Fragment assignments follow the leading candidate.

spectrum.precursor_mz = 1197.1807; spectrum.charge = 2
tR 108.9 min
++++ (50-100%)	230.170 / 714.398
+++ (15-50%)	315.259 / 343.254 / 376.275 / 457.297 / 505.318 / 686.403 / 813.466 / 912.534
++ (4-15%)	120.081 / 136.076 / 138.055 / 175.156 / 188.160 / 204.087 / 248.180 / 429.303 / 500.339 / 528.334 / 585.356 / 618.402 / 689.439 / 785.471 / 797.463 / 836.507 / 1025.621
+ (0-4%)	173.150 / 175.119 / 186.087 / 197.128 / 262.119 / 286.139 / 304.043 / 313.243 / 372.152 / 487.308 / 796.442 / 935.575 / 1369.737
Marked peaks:
| m/z | ion |
|---|---|
| 120.081 | immonium F |
| 186.087 | internal NA |
| 230.170 | whole tag |
| 262.119 | internal GGF |
| 286.139 | internal GEV |
| 315.259 | a1 |
| 343.254 | b1 |
| 372.152 | internal NAGE |
| 376.275 | y1 |
| 429.303 | a2 |
| 457.297 | b2 |
| 487.308 | y2-H2O |
| 500.339 | a3 |
| 505.318 | y2 |
| 528.334 | b3 |
| 585.356 | b4 |
| 618.402 | y3 |
| 686.403 | a5 |
| 689.439 | y4 |
| 714.398 | b5 |
| 785.471 | a6 |
| 796.442 | b6-NH3 |
| 813.466 | b6 |
| 836.507 | y5 |
| 912.534 | b7 |
| 935.575 | y6 |
| 1025.621 | b8 |
Proposed sequence: [TMT6plex]-LNAGEVVIGDGGFVFALEK[TMT6plex] [99%]
Modified residues: a TMT 6/10/11-plex tag on the N-terminus and a TMT 6/10/11-plex tag on K19; Monoisotopic mass: 2392.3408 Da; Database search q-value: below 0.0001; Observed mass: 2392.347 Da

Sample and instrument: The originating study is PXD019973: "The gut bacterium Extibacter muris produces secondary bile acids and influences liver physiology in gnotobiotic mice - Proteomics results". The sample was prepared from Mus musculus. Sample conditions: material: liver. Protease used: trypsin. Instrument = Q Exactive HF.